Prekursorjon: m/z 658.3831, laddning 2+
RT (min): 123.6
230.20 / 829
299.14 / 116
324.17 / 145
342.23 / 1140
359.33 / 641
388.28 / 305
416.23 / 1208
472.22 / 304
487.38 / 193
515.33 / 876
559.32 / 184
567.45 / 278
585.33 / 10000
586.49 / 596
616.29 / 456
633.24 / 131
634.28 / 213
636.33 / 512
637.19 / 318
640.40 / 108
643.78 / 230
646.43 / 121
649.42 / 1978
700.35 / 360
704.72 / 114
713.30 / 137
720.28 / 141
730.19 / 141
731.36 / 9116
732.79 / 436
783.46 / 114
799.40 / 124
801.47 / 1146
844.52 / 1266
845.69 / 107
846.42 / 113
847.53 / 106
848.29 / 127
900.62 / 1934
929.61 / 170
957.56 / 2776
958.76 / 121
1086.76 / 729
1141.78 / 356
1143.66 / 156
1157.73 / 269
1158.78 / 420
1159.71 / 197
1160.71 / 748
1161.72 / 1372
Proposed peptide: (+229.16)-WVTN(+0.98)LLPSR
ID confidence: 99%
Elemental formula: C58[13C]4H99N14[15N]O16; Calculated monoisotopic mass: 1314.7499 Da; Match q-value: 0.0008; Protein match: 40S ribosomal protein S15a (PAPYR_7489, A0ABQ8UJZ8); Organism: Paratrimastix pyriformis; Neutral mass: 1314.752 Da; Order taken from the database: P7-S8
Matched peaks: 585.33 y5, 731.36 b4, 957.56 b6, 649.42 precursor-18(2+), 900.62 y8, 844.52 b5, 416.23 b1, 801.47 y7, 515.33 b2, 359.33 y3, 586.49 y5 isotope, 616.29 b3, 700.35 y6, 1141.78 b8, 388.28 a1, 472.22 y4, 567.45 y5-18, 958.76 b6 isotope, 845.69 b5 isotope

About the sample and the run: The biological source of the sample is Paratrimastix pyriformis. Proteolysis was carried out with trypsin. Acquisition: CID on Orbitrap Fusion. The fragment scans are low resolution (about ±0.5 m/z).